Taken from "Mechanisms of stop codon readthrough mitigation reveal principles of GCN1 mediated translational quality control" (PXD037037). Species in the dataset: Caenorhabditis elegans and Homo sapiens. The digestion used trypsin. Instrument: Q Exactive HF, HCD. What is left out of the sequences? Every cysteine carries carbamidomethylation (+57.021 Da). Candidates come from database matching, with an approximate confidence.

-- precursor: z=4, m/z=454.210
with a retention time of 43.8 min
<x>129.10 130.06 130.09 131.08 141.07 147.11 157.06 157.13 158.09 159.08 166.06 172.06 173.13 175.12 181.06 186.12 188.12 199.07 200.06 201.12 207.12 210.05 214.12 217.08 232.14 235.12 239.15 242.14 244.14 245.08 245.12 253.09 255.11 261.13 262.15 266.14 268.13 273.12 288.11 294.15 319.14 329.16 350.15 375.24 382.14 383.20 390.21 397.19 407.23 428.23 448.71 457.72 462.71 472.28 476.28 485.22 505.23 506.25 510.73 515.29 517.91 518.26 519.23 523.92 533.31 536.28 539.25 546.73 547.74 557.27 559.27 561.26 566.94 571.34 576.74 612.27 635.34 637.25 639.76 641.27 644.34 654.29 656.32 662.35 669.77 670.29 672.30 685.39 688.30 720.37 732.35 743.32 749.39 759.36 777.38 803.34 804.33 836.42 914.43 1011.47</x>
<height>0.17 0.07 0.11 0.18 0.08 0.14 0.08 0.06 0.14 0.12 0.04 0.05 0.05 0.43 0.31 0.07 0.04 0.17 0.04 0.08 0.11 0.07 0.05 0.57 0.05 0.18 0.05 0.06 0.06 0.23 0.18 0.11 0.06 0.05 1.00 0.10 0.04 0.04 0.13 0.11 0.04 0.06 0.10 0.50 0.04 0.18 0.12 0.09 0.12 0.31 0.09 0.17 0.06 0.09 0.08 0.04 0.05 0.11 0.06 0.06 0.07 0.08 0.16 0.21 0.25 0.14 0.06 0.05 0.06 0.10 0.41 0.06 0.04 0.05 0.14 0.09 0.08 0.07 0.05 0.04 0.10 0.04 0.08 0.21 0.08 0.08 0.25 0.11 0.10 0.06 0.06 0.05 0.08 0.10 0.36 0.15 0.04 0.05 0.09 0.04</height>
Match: DEVRGDMPHDEGTLSR (prob. 99%)
Chemical formula: C72H116N24O29S | Calculated monoisotopic mass: 1812.8061 Da | Protein match: Calponin-like protein OV9M (clik-1, Q23050) | Organism: Caenorhabditis elegans | Observed mass: 1812.811 Da
Matched peaks:
| m/z | ion |
|---|---|
| 131.08 | GT-CO internal |
| 141.07 | GT-H2O internal |
| 158.09 | y1-NH3 |
| 159.08 | GT internal |
| 173.13 | LS-CO internal |
| 175.12 | y1 |
| 188.12 | y3^2 |
| 201.12 | LS internal |
| 207.12 | PH-CO internal |
| 217.08 | a2 |
| 235.12 | PH internal |
| 244.14 | y2-H2O |
| 245.08 | b2 |
| 245.12 | y2-NH3 |
| 253.09 | HD internal |
| 262.15 | y2 |
| 329.16 | RGD internal |
| 350.15 | PHD internal |
| 375.24 | y3 |
| 382.14 | HDE internal |
| 428.23 | VRGD internal |
| 448.71 | y8-H2O^2 |
| 457.72 | y8^2 |
| 476.28 | y4 |
| 506.25 | y9^2 |
| 515.29 | y5-H2O |
| 519.23 | b9^2 |
| 523.92 | y14^3 |
| 533.31 | y5 |
| 539.25 | b5-H2O |
| 557.27 | b5 |
| 566.94 | y15^3 |
| 576.74 | b10^2 |
| 637.25 | PHDEGT internal |
| 641.27 | b11^2 |
| 644.34 | y6-H2O |
| 654.29 | b6-H2O |
| 662.35 | y6 |
| 669.77 | b12^2 |
| 672.30 | b6 |
| 759.36 | y7-H2O |
| 777.38 | y7 |
| 803.34 | b7 |
| 914.43 | y8 |
| 1011.47 | y9 |